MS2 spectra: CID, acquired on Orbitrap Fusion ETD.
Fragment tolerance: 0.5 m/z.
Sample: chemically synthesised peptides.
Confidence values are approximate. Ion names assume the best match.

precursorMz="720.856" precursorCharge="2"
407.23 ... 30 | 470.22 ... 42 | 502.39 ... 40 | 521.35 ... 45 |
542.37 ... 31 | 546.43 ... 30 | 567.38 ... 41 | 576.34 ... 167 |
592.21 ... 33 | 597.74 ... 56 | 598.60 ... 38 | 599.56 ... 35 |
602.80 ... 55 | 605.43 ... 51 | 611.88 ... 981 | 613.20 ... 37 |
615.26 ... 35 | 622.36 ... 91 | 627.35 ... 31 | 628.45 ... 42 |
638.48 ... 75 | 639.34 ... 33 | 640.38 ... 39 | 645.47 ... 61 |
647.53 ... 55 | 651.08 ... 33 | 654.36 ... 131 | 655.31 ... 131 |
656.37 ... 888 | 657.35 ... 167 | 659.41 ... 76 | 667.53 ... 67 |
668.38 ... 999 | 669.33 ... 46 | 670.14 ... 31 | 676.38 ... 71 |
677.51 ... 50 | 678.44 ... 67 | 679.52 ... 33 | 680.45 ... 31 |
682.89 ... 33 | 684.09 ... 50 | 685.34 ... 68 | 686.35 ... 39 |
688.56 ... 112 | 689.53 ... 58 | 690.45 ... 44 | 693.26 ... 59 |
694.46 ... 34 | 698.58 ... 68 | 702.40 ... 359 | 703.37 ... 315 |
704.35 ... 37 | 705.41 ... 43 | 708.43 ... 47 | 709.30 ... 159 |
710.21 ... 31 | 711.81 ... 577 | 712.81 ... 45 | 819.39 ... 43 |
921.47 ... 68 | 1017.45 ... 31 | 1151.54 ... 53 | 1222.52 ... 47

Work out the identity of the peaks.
{"407.23": "b3", "576.34": "b10 2+", "605.43": "b5-NH3", "611.88": "b11 2+", "622.36": "b5", "668.38": "b12 2+", "709.30": "b6", "710.21": "b6 isotope", "711.81": "precursor-H2O 2+", "819.39": "y8", "921.47": "b8", "1017.45": "y10-NH3", "1151.54": "b10", "1222.52": "b11"}

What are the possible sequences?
{"RHLSQSPDTEALS": 0.99}

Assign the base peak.
The ion at m/z 668.38 is b12 2+, corresponding to the first 12 residues (RHLSQSPDTEAL), charge 2+.

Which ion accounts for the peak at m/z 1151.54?
Ion: b10. m/z: 1151.54. Corresponds to the first 10 residues (RHLSQSPDTE), charge 1+.

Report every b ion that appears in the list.
b3, b5, b6, b8, b10, b11 and b12.